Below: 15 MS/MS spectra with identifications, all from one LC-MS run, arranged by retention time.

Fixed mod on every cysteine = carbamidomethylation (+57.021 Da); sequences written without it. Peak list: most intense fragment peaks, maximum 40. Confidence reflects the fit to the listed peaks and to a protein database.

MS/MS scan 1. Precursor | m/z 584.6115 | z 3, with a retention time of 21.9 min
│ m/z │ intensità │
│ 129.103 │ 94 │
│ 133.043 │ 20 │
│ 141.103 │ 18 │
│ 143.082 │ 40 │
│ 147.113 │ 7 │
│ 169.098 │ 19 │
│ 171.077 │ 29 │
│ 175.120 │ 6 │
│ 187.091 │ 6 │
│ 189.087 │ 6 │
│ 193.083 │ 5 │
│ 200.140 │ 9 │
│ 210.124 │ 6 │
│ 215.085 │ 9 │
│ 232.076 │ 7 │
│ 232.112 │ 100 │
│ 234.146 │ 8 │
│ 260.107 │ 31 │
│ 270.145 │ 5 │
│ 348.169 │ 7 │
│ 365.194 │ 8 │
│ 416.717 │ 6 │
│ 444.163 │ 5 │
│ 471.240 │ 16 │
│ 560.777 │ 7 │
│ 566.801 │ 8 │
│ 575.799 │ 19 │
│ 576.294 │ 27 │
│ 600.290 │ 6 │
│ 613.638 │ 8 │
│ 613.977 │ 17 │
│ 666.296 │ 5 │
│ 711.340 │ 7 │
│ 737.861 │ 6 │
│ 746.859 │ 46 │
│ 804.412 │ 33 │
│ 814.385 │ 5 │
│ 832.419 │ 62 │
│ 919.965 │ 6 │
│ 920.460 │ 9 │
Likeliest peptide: CVACETAKPGANSTASK (high)
Modifications: only the fixed ones; Theoretical neutral mass: 1750.7978 Da; Cleavages seen: 6 of 16; Species: Nematostella vectensis; Residues the ladder does not order: C1-V2, C4-E5, T6-K8, P9-A15
Annotated peaks: y1-H2O = 129.10, a1 = 133.04, y1 = 147.11, int ST-H2O = 171.08, int ST = 189.09, int AK = 200.14, int AC = 232.08, a2 = 232.11, y2 = 234.15, b2 = 260.11, y9 2+ = 416.72, y12 2+ = 566.80, y14 2+ = 711.34, y15-H2O 2+ = 737.86, y15 2+ = 746.86, y9 = 832.42

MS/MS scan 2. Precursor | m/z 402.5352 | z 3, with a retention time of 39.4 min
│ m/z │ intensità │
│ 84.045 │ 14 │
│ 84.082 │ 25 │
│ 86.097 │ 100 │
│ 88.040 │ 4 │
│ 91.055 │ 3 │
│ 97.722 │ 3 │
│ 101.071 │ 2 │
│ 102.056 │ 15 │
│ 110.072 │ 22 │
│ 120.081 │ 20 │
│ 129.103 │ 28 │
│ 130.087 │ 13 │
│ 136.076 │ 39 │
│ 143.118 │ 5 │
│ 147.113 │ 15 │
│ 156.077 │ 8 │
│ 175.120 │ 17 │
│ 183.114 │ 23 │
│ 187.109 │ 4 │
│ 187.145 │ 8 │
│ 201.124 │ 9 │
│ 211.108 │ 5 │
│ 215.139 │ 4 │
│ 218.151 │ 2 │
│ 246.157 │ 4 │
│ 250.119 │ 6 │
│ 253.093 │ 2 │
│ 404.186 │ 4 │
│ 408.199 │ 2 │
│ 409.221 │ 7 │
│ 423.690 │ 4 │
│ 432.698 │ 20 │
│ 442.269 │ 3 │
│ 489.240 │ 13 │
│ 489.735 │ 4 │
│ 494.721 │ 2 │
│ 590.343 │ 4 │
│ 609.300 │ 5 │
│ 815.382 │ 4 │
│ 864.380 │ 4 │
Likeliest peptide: LNYSDHDTIK (high)
Modifications: none; Theoretical neutral mass: 1204.5724 Da; Cleavages seen: 3 of 9; Species: Nematostella vectensis; Residues the ladder does not order: L1-N2, S4-I9
Annotated peaks: imm(K-NH3) = 84.08, imm(L/I) = 86.10, imm(D) = 88.04, imm(H) = 110.07, y1-H2O = 129.10, y1-NH3 = 130.09, imm(Y) = 136.08, y1 = 147.11, int TI-CO = 187.15, b2-NH3 = 211.11, int TI = 215.14, int DH = 253.09, y7 2+ = 408.20, y8 2+ = 489.74, y7 = 815.38

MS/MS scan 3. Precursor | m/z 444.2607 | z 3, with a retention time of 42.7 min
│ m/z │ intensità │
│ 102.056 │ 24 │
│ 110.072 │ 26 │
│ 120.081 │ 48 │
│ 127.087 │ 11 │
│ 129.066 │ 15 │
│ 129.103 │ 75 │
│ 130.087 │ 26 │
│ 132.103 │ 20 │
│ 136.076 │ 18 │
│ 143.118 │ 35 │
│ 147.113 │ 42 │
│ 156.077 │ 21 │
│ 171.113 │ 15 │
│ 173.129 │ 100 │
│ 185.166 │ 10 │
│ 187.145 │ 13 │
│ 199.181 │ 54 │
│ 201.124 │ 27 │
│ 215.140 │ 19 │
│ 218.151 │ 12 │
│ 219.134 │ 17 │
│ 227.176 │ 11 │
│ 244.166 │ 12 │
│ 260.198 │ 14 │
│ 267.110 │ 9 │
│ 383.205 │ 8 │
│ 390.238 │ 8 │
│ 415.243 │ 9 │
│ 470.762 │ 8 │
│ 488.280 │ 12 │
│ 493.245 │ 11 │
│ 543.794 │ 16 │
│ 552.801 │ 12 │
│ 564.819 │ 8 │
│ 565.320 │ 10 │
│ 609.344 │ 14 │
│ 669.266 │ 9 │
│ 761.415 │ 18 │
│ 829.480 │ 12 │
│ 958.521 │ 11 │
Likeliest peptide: LLETINKETAAK (very high)
Modifications: none; Theoretical neutral mass: 1329.7504 Da; Cleavages seen: 7 of 11; Residues the ladder does not order: T4-I5, N6-E8, T9-A10
Annotated peaks: imm(E) = 102.06, y1-H2O = 129.10, y1-NH3 = 130.09, y1 = 147.11, a2 = 199.18, y2-NH3 = 201.12, y2 = 218.15, b2 = 227.18, y4 = 390.24, y9 2+ = 488.28, y10-H2O 2+ = 543.79, y10 2+ = 552.80, y11 2+ = 609.34, y7 = 761.42, y9-NH3 = 958.52

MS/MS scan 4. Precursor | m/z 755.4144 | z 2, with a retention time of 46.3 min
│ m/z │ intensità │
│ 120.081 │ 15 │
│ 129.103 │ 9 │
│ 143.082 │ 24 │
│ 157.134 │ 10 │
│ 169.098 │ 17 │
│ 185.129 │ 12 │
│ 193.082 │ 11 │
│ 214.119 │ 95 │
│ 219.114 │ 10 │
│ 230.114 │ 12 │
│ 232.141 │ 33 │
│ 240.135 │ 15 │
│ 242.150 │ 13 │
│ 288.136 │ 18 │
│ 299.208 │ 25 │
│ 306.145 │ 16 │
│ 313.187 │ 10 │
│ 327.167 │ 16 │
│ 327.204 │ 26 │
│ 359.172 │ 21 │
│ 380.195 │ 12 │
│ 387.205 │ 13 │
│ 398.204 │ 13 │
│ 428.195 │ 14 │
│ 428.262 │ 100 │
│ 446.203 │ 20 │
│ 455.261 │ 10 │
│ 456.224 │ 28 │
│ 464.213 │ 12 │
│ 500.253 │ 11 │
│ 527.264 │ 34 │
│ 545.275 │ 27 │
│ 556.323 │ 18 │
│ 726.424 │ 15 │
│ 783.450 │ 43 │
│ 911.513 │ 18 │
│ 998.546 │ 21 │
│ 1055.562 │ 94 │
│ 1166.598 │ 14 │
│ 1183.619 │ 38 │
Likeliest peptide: AAALQGSQGGLQPVGR (very high)
Modifications: none; Theoretical neutral mass: 1508.8059 Da; Cleavages seen: 11 of 15; Residues the ladder does not order: G10-L11, P13-V14, G15-R16
Annotated peaks: b2 = 143.08, int AL-CO = 157.13, int AL = 185.13, b3 = 214.12, y2 = 232.14, int LQ = 242.15, a4 = 299.21, int ALQ = 313.19, b4 = 327.20, y4 = 428.26, b5 = 455.26, y5 = 556.32, y7 = 726.42, y8 = 783.45, y9 = 911.51, y10 = 998.55, y11 = 1055.56, y12-NH3 = 1166.60, y12 = 1183.62

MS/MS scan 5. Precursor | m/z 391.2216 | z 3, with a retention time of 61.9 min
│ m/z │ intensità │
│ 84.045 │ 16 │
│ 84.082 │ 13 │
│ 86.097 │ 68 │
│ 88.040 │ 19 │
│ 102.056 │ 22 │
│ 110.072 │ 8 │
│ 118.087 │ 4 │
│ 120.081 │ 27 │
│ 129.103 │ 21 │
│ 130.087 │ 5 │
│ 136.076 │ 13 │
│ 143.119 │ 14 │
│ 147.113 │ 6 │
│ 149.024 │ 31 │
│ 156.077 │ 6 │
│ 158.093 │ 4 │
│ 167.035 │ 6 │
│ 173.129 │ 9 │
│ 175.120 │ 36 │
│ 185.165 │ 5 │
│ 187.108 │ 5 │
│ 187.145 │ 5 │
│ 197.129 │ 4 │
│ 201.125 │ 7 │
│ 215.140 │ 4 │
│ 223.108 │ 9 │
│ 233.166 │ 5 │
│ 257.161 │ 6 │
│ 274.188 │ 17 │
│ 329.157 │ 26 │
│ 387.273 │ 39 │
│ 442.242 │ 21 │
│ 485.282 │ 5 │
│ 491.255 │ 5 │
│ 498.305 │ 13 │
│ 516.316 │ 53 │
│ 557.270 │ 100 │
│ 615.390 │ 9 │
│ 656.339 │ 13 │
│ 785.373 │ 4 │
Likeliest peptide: RGDLDVELVR (very high)
Modifications: none; Theoretical neutral mass: 1170.6357 Da; Cleavages seen: 7 of 9; Species: Nematostella vectensis; Residues the ladder does not order: R1-D3
Annotated peaks: imm(E-H2O) = 84.05, imm(L/I) = 86.10, imm(D) = 88.04, imm(E) = 102.06, b3-H2O 2+ = 156.08, y1-NH3 = 158.09, y1 = 175.12, y2-NH3 = 257.16, y2 = 274.19, b3 = 329.16, y3 = 387.27, b4 = 442.24, y4-H2O = 498.31, y4 = 516.32, b5 = 557.27, y5 = 615.39, b6 = 656.34

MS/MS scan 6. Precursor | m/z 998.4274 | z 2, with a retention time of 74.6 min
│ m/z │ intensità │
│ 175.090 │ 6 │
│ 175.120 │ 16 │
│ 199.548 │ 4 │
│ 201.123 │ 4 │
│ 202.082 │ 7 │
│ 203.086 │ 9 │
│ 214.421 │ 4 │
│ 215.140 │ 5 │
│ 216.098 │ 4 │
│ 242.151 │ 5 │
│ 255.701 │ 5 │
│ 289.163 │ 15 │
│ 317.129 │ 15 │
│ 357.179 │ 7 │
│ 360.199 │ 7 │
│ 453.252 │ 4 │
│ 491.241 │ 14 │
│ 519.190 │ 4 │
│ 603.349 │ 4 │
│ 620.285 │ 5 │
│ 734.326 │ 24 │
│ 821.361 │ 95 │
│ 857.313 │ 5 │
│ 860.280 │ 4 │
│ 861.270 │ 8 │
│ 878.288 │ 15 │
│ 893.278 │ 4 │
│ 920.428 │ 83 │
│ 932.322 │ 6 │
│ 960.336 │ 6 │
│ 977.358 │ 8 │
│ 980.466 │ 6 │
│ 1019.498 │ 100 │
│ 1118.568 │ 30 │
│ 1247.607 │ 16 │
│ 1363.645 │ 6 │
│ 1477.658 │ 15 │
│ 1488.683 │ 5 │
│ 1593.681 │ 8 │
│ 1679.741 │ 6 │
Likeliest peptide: MANSDDDEVVVSNEMANR (very high)
Modifications: none; Theoretical neutral mass: 1994.8310 Da; Cleavages seen: 14 of 17; Species: Nematostella vectensis; Residues the ladder does not order: M1-A2, S4-D5
Annotated peaks: a2 = 175.09, y1 = 175.12, int NS = 202.08, b2 = 203.09, y2 = 289.16, b3 = 317.13, y3 = 360.20, y4 = 491.24, b5 = 519.19, y5 = 620.29, y6 = 734.33, y7 = 821.36, b8-H2O = 860.28, b8-NH3 = 861.27, b8 = 878.29, y8 = 920.43, b9-NH3 = 960.34, b9 = 977.36, y9 = 1019.50, y10 = 1118.57, y11 = 1247.61, y13 = 1477.66, y15 = 1679.74

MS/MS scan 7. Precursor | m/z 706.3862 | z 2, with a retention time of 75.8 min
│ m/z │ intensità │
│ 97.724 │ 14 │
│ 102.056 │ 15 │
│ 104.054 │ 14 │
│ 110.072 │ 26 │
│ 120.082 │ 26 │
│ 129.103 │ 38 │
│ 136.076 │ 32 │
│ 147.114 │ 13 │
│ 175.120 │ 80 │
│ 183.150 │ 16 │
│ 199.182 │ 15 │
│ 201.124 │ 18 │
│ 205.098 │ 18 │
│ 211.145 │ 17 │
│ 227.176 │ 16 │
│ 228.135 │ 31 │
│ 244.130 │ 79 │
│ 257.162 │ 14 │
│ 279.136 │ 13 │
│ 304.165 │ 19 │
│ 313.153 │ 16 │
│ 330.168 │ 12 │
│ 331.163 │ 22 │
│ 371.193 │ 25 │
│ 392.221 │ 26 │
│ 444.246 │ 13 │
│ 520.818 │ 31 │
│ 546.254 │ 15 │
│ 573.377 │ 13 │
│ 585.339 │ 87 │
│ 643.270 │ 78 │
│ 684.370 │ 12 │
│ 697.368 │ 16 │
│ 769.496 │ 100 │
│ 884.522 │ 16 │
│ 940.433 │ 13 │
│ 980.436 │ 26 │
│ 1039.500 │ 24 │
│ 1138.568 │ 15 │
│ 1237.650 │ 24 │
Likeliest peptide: (ac)-AEERDPVTVVVR (very high)
Modifications: acetylation on the N-terminus; Theoretical neutral mass: 1410.7467 Da; Cleavages seen: 9 of 11; Species: Nematostella vectensis; Residues the ladder does not order: A1-E2, P6-V7
Annotated peaks: imm(E) = 102.06, y1 = 175.12, int VT = 201.12, y2-NH3 = 257.16, y9 2+ = 520.82, y5 = 573.38, y10 2+ = 585.34, b5 = 643.27, precursor-H2O 2+ = 697.37, y7 = 769.50, y8 = 884.52, b8 = 940.43, b9 = 1039.50, b10 = 1138.57, b11 = 1237.65

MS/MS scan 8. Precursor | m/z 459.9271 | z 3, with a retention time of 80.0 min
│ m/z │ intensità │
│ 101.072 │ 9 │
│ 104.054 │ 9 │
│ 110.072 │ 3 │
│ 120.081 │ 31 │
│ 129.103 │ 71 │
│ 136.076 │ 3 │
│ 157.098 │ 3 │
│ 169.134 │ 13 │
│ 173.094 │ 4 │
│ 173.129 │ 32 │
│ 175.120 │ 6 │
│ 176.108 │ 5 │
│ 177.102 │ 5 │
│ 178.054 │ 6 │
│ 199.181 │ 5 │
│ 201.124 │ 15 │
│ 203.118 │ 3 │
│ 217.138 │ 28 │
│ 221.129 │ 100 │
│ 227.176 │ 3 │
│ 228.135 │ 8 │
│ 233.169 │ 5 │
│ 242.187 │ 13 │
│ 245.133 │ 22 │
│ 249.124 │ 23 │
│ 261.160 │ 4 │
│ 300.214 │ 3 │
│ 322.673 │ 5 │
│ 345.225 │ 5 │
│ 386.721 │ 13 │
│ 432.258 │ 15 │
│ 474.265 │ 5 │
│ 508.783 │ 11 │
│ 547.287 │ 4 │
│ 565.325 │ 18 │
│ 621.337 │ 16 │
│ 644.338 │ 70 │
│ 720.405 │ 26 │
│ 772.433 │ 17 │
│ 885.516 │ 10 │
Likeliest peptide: TFLMIKPDAVSR (very high)
Modifications: none; Theoretical neutral mass: 1376.7486 Da; Cleavages seen: 8 of 11; Species: Nematostella vectensis; Residues the ladder does not order: T1-F2, A9-S11
Annotated peaks: imm(M) = 104.05, imm(F) = 120.08, y1 = 175.12, int LM-CO = 217.14, a2 = 221.13, int IK = 242.19, int LM = 245.13, b2 = 249.12, int FL = 261.16, y6 2+ = 322.67, y7 2+ = 386.72, y4 = 432.26, y9 2+ = 508.78, y5 = 547.29, y10 2+ = 565.33, y6 = 644.34, y7 = 772.43, y8 = 885.52

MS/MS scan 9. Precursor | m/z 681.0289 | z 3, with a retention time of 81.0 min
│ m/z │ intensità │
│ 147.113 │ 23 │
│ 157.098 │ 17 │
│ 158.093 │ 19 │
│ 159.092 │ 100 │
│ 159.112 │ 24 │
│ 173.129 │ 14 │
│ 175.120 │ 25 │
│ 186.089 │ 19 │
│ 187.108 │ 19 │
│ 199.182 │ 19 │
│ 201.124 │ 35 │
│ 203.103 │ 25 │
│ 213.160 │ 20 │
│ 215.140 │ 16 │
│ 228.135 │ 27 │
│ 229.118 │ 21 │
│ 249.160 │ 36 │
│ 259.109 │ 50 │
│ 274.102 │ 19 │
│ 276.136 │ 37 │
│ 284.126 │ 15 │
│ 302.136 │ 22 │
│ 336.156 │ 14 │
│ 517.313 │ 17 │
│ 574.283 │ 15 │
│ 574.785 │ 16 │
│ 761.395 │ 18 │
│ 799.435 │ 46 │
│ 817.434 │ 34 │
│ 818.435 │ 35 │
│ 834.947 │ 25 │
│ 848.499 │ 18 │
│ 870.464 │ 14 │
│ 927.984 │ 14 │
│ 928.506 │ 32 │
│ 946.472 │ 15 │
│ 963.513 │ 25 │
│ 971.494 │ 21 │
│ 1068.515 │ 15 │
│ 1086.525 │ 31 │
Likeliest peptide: VSDAAGEIQEIGERPLTQK (high)
Modifications: none; Theoretical neutral mass: 2040.0487 Da; Cleavages seen: 6 of 18; Species: Nematostella vectensis; Residues the ladder does not order: G6-Q18
Annotated peaks: y1 = 147.11, a2 = 159.11, b2 = 187.11, int SDA = 274.10, b3-H2O = 284.13, b3 = 302.14, y14 2+ = 799.44, y15 2+ = 834.95, y16 2+ = 870.46, y17 2+ = 927.98, y18 2+ = 971.49

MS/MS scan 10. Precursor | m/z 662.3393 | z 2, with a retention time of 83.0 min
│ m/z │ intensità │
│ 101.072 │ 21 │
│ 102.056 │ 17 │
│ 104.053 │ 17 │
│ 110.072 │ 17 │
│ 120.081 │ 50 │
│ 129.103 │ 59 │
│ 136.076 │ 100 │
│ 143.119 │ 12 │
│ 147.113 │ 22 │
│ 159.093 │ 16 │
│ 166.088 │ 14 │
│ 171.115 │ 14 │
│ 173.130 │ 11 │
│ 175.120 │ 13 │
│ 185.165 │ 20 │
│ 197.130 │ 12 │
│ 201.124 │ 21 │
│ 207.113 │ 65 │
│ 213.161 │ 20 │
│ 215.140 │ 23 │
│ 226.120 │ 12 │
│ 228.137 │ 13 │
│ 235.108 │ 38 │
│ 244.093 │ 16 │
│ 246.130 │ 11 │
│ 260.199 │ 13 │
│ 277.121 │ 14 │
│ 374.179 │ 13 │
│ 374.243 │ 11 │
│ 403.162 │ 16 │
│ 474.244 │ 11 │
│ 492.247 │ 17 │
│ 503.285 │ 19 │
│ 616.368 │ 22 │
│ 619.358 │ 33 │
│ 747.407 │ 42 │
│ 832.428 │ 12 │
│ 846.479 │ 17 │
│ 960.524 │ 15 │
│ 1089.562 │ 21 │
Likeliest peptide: YAENVMIENLK (very high)
Modifications: none; Theoretical neutral mass: 1322.6540 Da; Cleavages seen: 9 of 10; Species: Nematostella vectensis; Residues the ladder does not order: Y1-A2
Annotated peaks: imm(E) = 102.06, imm(M) = 104.05, y1-H2O = 129.10, imm(Y) = 136.08, y1 = 147.11, a2 = 207.11, int NL = 228.14, b2 = 235.11, int EN = 244.09, y2 = 260.20, int MIE = 374.18, y3 = 374.24, y4 = 503.29, y5 = 616.37, y6 = 747.41, y7 = 846.48, y8 = 960.52, y9 = 1089.56

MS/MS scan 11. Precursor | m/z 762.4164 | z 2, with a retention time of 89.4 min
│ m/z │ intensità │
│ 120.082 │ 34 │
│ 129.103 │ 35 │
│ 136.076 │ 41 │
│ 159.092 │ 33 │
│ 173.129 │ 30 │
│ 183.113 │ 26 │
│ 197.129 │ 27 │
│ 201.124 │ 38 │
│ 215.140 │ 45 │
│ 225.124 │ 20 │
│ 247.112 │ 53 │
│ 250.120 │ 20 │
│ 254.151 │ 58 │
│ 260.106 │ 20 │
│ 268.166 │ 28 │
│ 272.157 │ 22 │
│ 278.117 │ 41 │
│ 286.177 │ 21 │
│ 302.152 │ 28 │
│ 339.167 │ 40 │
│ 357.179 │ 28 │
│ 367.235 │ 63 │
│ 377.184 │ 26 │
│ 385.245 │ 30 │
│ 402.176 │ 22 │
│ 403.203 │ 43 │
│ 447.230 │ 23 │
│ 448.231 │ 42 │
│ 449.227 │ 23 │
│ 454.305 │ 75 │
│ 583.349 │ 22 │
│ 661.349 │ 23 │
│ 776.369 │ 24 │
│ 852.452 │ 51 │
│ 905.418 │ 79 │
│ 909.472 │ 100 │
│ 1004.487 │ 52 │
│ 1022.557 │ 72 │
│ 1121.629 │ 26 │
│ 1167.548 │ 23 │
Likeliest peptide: VTAMVLGPGDEPPIK (very high)
Modifications: none; Theoretical neutral mass: 1522.8065 Da; Cleavages seen: 7 of 14; Species: Nematostella vectensis; Residues the ladder does not order: V1-T2, A3-M4, P8-D10, P12-K15
Annotated peaks: y1-H2O = 129.10, a2 = 173.13, b2-H2O = 183.11, b2 = 201.12, b3-H2O = 254.15, int LGP = 268.17, int AMV = 302.15, int VLGP = 367.24, b4 = 403.20, y4 = 454.31, y5 = 583.35, y8 = 852.45, y9 = 909.47, y10 = 1022.56, y11 = 1121.63

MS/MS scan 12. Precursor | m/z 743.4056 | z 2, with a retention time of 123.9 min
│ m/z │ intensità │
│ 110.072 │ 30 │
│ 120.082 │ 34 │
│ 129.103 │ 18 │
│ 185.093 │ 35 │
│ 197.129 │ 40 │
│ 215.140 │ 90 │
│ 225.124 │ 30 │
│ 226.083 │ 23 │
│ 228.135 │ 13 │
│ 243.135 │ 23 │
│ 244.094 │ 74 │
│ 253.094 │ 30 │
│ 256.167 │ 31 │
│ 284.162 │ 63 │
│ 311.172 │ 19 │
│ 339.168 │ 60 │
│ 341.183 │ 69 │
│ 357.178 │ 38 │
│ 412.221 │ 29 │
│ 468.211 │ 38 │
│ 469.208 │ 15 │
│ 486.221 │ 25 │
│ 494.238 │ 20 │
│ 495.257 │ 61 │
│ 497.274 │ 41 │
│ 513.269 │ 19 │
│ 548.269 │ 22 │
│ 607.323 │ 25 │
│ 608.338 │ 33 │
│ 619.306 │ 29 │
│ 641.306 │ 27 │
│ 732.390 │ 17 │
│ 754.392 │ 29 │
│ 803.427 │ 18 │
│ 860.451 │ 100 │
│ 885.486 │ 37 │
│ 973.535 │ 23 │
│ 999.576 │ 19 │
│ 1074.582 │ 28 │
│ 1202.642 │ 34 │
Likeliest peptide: (ac)-AAVGATIGAIASNAEK (very high)
Modifications: acetylation on the N-terminus; Theoretical neutral mass: 1484.7835 Da; Cleavages seen: 10 of 15; Species: Nematostella vectensis; Residues the ladder does not order: A1-A2, S12-K16
Annotated peaks: y1-H2O = 129.10, b2 = 185.09, int TI-H2O = 197.13, int TI = 215.14, int AVG = 228.14, a3 = 256.17, b3 = 284.16, b4 = 341.18, b5 = 412.22, b6-H2O = 495.26, b6 = 513.27, y5 = 548.27, b7-H2O = 608.34, y6 = 619.31, y7 = 732.39, y8 = 803.43, y9 = 860.45, y10 = 973.54, y11 = 1074.58, y13 = 1202.64

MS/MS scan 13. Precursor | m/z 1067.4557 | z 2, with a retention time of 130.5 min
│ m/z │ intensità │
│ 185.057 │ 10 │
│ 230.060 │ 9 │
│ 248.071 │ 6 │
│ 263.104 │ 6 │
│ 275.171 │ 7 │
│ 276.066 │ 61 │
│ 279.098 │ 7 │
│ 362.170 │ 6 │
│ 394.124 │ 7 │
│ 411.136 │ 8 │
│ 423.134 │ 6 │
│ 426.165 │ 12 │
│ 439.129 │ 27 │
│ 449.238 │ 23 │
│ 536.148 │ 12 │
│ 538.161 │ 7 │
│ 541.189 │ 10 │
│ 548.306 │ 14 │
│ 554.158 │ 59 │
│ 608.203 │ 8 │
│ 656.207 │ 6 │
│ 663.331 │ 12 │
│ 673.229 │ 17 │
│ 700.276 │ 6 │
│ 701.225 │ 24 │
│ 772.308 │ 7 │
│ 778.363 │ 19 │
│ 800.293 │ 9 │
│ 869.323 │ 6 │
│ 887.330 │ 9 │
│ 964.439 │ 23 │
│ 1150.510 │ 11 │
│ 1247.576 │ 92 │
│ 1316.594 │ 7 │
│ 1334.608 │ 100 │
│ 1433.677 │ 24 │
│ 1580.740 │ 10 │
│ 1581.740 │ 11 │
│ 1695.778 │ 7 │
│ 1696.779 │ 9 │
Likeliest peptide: CDYDFVSPWWDDVSSGAK (very high)
Modifications: only the fixed ones; Theoretical neutral mass: 2132.8786 Da; Cleavages seen: 13 of 17; Residues the ladder does not order: C1-D2, G16-K18
Annotated peaks: a2 = 248.07, int DF = 263.10, y3 = 275.17, b2 = 276.07, int DY = 279.10, int DFV = 362.17, int DYD = 394.12, a3 = 411.14, int YDF = 426.17, b3 = 439.13, y5 = 449.24, b4-H2O = 536.15, y6 = 548.31, b4 = 554.16, y7 = 663.33, a5 = 673.23, int PWWDD = 700.28, b5 = 701.23, y8 = 778.36, b6 = 800.29, b7-H2O = 869.32, b7 = 887.33, y9 = 964.44, y10 = 1150.51, y11 = 1247.58, y12-H2O = 1316.59, y12 = 1334.61, y13 = 1433.68, y14 = 1580.74, y14 13C = 1581.74, y15 = 1695.78, y15 13C = 1696.78

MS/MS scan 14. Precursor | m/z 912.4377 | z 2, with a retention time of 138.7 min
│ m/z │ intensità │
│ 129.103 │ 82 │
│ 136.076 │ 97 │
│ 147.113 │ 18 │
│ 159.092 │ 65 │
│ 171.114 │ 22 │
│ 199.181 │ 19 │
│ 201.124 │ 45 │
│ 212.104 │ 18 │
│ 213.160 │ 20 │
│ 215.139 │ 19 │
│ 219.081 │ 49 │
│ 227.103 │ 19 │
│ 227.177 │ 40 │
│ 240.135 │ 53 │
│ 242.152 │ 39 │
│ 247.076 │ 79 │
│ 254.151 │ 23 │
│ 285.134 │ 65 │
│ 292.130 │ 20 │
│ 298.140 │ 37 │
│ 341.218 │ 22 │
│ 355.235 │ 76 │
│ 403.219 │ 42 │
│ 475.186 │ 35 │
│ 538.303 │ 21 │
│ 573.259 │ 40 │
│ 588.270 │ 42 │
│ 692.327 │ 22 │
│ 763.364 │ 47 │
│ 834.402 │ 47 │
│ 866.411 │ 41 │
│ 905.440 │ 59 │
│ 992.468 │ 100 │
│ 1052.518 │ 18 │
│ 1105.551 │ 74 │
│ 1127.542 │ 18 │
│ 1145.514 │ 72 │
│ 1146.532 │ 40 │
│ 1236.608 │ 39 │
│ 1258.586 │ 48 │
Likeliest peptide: DMLDLMLSAAANENTSK (very high)
Modifications: none; Theoretical neutral mass: 1822.8441 Da; Cleavages seen: 10 of 16; Residues the ladder does not order: D1-M2, L3-D4, N12-S16
Annotated peaks: y1-H2O = 129.10, y1 = 147.11, a2 = 219.08, b2 = 247.08, b4 = 475.19, b5 = 588.27, y6 = 692.33, y7 = 763.36, y8 = 834.40, y9 = 905.44, y10 = 992.47, y11 = 1105.55, y12 = 1236.61

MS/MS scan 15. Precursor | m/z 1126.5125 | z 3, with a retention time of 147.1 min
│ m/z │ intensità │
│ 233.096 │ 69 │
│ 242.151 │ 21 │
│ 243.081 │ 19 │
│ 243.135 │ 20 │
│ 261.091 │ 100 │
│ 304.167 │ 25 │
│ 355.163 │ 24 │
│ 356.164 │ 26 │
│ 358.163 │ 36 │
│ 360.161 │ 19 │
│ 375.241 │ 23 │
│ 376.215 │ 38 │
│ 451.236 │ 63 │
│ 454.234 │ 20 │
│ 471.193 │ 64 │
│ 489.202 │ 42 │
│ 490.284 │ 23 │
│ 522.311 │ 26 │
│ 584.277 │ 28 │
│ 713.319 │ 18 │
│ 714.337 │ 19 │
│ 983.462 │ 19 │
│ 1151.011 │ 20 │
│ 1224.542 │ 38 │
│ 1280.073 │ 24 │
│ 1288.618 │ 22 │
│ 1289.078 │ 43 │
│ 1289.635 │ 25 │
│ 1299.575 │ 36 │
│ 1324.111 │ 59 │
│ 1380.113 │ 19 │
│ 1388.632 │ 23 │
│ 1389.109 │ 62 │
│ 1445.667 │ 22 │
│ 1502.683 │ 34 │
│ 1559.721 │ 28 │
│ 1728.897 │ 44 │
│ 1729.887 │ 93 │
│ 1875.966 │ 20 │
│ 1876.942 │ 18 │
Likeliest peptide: EMIDLEAQFEQLENEMKDSNSNYEALMR (high)
Modifications: none; Theoretical neutral mass: 3376.4898 Da; Cleavages seen: 12 of 27; Species: Nematostella vectensis; Residues the ladder does not order: E1-M2, A7-Q8, E10-M16, D18-N20, S21-Y23, A25-R28
Annotated peaks: a2 = 233.10, int QL = 242.15, b2-H2O = 243.08, int LE = 243.14, b2 = 261.09, b3-H2O = 356.16, int DLE = 358.16, int MID = 360.16, b4-H2O = 471.19, b4 = 489.20, y4 = 490.28, b5-H2O = 584.28, b6-H2O = 713.32, y12 2+ = 714.34, y8 = 983.46, y19 2+ = 1151.01, y20 2+ = 1224.54, y21-NH3 2+ = 1280.07, y11 = 1299.58, y22 2+ = 1324.11, b23 2+ = 1380.11, y23 2+ = 1388.63, y25 2+ = 1502.68, b13-NH3 = 1559.72

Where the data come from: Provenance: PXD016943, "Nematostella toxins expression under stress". The sample originates from Nematostella vectensis. The study asks how abiotic stress affects venom (toxin) production in the sea anemone Nematostella vectensis from populations along a latitudinal cline. For proteomics, female polyps from a Massachusetts and a North Carolina population were exposed to a combined stress (heat, salinity, UV) or kept at control conditions, and their proteomes were compared by label-free quantification, with control and stress samples run in pairs and technical triplicates. The sample: material: whole polyps (3 females pooled); strain: North Carolina population; treatment: control (20 °C, normal conditions). Peptides were generated by digestion with trypsin. Fragment spectra were generated by HCD and measured on Q Exactive.